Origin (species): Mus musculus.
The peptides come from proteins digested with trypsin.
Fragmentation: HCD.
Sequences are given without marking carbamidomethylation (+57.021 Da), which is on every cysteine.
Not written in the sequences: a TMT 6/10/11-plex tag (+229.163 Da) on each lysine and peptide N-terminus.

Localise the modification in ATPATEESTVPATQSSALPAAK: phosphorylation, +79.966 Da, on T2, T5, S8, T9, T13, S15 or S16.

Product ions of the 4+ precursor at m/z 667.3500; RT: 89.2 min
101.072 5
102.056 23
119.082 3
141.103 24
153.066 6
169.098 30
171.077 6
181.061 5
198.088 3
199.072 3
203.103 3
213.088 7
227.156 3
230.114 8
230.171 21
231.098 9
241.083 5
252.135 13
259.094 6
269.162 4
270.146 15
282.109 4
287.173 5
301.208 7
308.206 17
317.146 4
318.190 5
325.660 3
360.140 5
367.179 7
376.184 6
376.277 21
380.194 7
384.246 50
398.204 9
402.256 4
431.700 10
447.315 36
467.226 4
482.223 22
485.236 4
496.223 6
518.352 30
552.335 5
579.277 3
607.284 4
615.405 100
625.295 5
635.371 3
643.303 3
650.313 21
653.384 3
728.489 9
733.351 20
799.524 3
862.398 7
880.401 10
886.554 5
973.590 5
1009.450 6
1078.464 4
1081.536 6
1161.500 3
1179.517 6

The site turns out to be T2: AT(+79.97)PATEESTVPATQSSALPAAK. b2 at 482.223, b3 at 579.277 and b4 at 650.313: consistent with T2, not with T5. The observation of b2 at 482.223, b4 at 650.313 and b6 at 880.401 is consistent with T2 and inconsistent with S8. T2 accounts for b2 at 482.223, b4 at 650.313 and b6 at 880.401, which T9 cannot do.

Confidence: 0.99
Labelled peaks: 101.072 imm(Q); 102.056 imm(E); 141.103 int(PA-CO); 169.098 int(PA); 203.103 int(TE-CO); 213.088 int(TE-H2O); 230.114 int(TQ); 230.171 cleaved tag; 231.098 int(TE); 241.083 int(EE-H2O); 252.135 int(PAT-H2O); 259.094 int(EE); 270.146 int(PAT); 301.208 b1; 308.206 y4++; 317.146 int(TQS); 360.140 int(TEE); 376.277 y1; 384.246 b2-H3PO4; 398.204 int(PATQ); 447.315 y2; 482.223 b2; 485.236 int(PATQS); 518.352 y3; 552.335 b4-H3PO4; 579.277 b3; 615.405 y4; 650.313 b4; 653.384 b5-H3PO4; 728.489 y5; 733.351 b5-H2O; 799.524 y6; 862.398 b6-H2O; 880.401 b6; 886.554 y7; 973.590 y8; 1009.450 b7; 1078.464 b8-H2O; 1179.517 b9-H2O